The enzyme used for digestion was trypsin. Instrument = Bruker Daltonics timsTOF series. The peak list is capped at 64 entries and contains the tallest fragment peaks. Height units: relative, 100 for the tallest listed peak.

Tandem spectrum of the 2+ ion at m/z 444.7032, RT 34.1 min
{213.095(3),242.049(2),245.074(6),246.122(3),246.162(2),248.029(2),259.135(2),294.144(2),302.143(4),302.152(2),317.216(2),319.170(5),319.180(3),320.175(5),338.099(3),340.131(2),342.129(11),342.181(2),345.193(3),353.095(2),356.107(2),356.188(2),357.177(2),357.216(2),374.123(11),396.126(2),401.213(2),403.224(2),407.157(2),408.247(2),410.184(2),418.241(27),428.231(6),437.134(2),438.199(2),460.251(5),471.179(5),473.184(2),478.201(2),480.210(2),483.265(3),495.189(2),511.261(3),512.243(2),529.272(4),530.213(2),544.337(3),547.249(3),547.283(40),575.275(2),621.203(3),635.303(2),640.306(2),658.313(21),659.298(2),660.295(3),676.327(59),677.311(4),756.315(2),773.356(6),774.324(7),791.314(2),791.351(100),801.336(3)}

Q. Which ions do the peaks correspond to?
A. 302.14 [y3-17]; 319.17 [y3]; 342.13 [b3]; 401.21 [y4-17]; 418.24 [y4]; 529.27 [y5-18]; 547.28 [y5]; 658.31 [y6-18]; 659.30 [y6-17]; 676.33 [y6]; 774.32 [y7-17]; 791.35 [y7]

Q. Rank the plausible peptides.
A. PDEEVGSR [99%]

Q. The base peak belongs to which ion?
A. m/z 791.351 is identified as y7, representing the last 7 residues (DEEVGSR), charge 1+.